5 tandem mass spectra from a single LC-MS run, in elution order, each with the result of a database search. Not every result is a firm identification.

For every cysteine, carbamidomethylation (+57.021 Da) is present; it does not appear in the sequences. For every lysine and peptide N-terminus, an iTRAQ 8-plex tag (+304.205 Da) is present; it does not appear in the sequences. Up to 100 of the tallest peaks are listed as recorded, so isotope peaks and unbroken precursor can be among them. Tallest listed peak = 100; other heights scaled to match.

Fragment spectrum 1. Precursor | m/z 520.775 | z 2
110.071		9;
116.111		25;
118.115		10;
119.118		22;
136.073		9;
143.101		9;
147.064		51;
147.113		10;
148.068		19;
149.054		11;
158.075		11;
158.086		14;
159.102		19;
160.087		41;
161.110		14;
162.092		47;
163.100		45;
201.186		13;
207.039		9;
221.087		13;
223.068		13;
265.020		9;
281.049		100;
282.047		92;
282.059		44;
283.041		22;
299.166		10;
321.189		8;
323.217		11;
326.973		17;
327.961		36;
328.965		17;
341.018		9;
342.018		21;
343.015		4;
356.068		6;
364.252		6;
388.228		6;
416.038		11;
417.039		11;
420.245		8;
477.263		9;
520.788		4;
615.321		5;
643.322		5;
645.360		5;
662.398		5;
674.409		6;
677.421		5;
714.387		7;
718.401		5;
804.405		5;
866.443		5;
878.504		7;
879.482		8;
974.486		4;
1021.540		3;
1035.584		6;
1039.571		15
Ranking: none found

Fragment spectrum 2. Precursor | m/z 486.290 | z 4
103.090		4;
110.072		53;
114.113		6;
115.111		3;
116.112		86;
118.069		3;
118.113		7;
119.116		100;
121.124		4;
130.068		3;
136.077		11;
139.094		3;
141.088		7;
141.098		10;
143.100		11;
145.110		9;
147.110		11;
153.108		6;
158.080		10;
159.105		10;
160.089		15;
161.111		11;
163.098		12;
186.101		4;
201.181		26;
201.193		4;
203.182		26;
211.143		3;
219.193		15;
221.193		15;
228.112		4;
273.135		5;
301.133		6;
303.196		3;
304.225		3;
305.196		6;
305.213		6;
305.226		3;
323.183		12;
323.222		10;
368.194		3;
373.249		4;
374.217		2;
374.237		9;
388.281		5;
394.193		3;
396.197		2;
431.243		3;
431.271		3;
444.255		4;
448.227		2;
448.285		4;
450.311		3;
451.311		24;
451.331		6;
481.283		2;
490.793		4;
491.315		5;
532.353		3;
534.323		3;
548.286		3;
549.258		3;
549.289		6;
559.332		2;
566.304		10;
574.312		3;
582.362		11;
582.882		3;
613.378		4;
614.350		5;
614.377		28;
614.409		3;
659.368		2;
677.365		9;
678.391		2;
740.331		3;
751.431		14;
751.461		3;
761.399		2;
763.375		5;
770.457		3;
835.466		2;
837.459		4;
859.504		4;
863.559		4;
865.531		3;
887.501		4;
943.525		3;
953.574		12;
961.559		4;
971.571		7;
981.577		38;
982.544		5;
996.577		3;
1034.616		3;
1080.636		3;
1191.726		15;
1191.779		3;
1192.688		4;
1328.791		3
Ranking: unassigned

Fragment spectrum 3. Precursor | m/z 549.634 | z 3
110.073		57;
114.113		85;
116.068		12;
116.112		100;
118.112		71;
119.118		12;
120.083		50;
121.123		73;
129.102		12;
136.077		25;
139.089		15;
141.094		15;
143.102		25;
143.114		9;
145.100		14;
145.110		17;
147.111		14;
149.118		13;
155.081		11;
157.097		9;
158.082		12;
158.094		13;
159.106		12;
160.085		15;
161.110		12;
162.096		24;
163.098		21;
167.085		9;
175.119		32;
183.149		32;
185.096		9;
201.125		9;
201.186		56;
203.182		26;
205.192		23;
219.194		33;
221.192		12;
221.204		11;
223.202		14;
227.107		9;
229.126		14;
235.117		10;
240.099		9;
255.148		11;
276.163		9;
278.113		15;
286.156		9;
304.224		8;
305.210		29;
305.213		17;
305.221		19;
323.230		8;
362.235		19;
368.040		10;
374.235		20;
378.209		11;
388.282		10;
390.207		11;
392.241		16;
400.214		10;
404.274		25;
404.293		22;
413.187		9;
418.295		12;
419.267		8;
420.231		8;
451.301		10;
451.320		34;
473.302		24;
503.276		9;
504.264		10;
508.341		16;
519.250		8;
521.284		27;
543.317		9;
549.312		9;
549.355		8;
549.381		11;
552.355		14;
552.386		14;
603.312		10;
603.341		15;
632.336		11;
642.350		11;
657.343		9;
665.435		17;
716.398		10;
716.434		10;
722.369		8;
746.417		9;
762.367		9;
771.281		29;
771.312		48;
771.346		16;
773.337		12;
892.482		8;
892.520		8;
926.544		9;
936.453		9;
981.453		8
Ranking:
- SEPHFILEGASR	70%
Ions assigned:
116.112  reporter
114.113  reporter
121.123  reporter
118.112  reporter
110.073  H immonium
175.119  y1
305.210  cleaved tag
521.284  b2
392.241  b1
158.094  y1-NH3
119.118  reporter
390.207  y4
632.336  y6
378.209  b4²⁺
503.276  b2-H2O
892.482  y8
519.250  y5

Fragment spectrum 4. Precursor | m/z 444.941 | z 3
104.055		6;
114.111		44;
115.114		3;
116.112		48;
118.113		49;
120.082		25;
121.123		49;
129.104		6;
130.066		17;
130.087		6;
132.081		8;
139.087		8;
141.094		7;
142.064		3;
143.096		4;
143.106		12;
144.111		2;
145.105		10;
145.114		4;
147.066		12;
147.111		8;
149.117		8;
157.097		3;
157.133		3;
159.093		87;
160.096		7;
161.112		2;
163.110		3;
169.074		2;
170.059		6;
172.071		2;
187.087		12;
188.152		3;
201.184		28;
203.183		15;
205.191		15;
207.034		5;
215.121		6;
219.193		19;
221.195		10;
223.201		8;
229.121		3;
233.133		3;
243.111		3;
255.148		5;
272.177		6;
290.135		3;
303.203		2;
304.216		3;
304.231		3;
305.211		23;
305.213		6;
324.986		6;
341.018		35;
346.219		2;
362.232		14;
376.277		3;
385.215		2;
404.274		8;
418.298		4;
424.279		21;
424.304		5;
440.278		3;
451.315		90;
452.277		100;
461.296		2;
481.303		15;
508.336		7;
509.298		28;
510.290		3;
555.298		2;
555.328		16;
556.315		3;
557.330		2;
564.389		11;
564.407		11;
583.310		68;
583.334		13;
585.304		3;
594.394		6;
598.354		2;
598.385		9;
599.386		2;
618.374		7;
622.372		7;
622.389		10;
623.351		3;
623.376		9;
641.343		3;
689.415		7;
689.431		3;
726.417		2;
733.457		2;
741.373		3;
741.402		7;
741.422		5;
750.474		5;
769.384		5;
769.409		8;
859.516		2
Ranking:
- VGHNGLK	50%
Ions assigned:
451.315  y1
121.123  reporter
118.113  reporter
116.112  reporter
114.111  reporter
305.211  cleaved tag
564.407  y2
769.409  b5
404.274  b1
741.422  a5
115.114  reporter
376.277  a1
461.296  b2
385.215  b5²⁺
598.354  b3

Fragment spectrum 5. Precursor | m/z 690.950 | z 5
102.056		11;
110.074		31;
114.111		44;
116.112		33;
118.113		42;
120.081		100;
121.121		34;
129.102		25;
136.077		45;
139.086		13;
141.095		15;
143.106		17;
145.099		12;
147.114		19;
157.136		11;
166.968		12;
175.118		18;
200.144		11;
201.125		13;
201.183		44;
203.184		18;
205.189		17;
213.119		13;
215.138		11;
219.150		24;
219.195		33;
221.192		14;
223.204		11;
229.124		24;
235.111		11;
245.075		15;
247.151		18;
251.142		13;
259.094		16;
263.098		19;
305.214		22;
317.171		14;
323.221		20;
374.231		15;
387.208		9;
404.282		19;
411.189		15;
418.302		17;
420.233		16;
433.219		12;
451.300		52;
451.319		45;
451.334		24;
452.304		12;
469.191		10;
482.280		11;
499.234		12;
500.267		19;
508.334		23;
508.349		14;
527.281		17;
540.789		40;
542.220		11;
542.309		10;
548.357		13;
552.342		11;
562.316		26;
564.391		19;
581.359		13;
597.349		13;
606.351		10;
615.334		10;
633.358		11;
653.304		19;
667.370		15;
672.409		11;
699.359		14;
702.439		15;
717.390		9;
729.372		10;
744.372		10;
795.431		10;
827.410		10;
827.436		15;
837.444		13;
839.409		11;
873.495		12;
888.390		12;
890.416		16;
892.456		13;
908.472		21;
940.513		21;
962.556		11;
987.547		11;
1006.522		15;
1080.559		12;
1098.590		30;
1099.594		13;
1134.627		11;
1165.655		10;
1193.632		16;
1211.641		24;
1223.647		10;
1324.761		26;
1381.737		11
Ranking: not identified

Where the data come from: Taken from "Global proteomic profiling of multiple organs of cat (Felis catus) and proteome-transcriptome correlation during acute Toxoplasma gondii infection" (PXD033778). The biological source of the sample is Felis catus. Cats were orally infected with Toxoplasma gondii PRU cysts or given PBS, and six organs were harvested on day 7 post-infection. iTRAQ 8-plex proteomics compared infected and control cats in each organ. Recorded for this sample: time: 7 days post-infection. Proteins were digested with trypsin. Which instrument? TripleTOF 5600.